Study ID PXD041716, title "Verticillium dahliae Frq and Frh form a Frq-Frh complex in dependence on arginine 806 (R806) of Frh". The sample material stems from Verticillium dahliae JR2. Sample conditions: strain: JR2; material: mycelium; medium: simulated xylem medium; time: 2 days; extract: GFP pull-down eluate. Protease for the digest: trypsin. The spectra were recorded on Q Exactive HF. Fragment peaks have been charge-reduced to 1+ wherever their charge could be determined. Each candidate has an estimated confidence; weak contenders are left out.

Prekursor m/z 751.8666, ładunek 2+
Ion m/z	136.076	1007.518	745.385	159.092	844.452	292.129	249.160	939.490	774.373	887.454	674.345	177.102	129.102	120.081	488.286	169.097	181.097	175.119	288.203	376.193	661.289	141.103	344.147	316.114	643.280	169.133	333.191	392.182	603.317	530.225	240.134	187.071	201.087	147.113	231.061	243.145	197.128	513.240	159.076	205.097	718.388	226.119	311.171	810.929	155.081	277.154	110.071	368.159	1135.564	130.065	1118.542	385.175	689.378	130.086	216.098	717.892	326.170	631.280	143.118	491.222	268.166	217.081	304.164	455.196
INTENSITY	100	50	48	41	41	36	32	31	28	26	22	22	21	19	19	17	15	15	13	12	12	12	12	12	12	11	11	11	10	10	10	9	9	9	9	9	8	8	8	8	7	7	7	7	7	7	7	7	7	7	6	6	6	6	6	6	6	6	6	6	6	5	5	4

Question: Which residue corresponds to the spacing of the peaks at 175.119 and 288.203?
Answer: The spacing comes out at 113.084. That corresponds to leucine or isoleucine (L/I), residue mass 113.084.

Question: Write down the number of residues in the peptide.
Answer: Number of residues: 13.

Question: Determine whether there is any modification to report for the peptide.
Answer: No reportable modification.

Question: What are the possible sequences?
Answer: GFYQYVAADAELR
Reliability: high

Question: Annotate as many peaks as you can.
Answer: 120.081 is immonium F | 136.076 is immonium Y | 159.076 is AD-CO internal | 175.119 is y1+ | 177.102 is a2+ | 187.071 is AD internal | 201.087 is AE internal | 205.097 is b2+ | 288.203 is y2+ | 292.129 is YQ internal | 316.114 is DAE internal | 368.159 is b3+ | 455.196 is YQY internal | 488.286 is y4+ | 603.317 is y5+ | 674.345 is y6+ | 745.385 is y7+ | 844.452 is y8+ | 1007.518 is y9+ | 1118.542 is y10-NH3+ | 1135.564 is y10+

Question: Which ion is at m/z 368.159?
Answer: Ion b3+ is the peak at m/z 368.159: the first 3 residues (GFY), charge 1+.

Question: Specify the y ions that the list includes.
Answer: y1, y2, y4, y5, y6, y7, y8, y9 and y10.

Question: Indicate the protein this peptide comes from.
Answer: Peptidase M3A/M3B catalytic domain-containing protein (VDGE_07942, A0A444S5W7), residues 74 to 86 (other genes whose proteins hold it: 1).

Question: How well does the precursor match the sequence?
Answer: Computed m/z 751.8673, giving -1.0 ppm error.